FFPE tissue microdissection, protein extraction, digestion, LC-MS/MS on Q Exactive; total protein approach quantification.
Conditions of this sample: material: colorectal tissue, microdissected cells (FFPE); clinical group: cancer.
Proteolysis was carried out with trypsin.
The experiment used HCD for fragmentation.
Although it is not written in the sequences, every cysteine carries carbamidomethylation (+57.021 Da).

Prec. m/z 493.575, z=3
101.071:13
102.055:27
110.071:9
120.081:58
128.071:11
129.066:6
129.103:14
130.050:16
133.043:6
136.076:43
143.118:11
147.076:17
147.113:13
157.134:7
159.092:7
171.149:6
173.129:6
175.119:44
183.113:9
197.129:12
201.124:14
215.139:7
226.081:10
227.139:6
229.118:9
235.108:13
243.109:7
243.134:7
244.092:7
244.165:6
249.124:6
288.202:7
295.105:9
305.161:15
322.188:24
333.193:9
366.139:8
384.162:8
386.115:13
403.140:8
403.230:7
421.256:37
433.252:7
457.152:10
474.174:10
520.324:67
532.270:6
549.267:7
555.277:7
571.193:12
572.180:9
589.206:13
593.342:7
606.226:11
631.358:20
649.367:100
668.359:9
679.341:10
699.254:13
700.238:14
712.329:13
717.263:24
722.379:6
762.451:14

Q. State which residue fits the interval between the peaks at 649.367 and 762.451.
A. The gap equals 113.084 and corresponds to leucine or isoleucine (L/I), which has a residue mass of 113.084.

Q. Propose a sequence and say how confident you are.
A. QNCADQIEVVFR - almost certain, 99%

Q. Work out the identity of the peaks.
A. 101.07 -> a1, 102.06 -> imm(E), 120.08 -> imm(F), 133.04 -> imm(C(cam)), 175.12 -> y1, 201.12 -> internal-EV-CO, 215.14 -> internal-IE-CO, 226.08 -> b2-NH3, 229.12 -> internal-EV, 243.11 -> b2, 243.13 -> internal-IE, 244.09 -> internal-DQ, 305.16 -> y2-NH3, 322.19 -> y2, 386.12 -> b3-NH3, 403.14 -> b3, 421.26 -> y3, 457.15 -> b4-NH3, 474.17 -> b4, 520.32 -> y4, 571.19 -> b5-H2O, 572.18 -> b5-NH3, 589.21 -> b5, 631.36 -> y5-H2O, 649.37 -> y5, 699.25 -> b6-H2O, 700.24 -> b6-NH3, 717.26 -> b6, 762.45 -> y6

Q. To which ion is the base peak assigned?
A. Peak at m/z 649.367, assigned y5: the last 5 residues (EVVFR), charge 1+.

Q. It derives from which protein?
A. Large ribosomal subunit protein mL65 (MRPS30, Q9NP92), residues 314 to 325.

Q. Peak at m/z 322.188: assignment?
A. Assignment for m/z 322.188: y2, i.e. the last 2 residues (FR), charge 1+.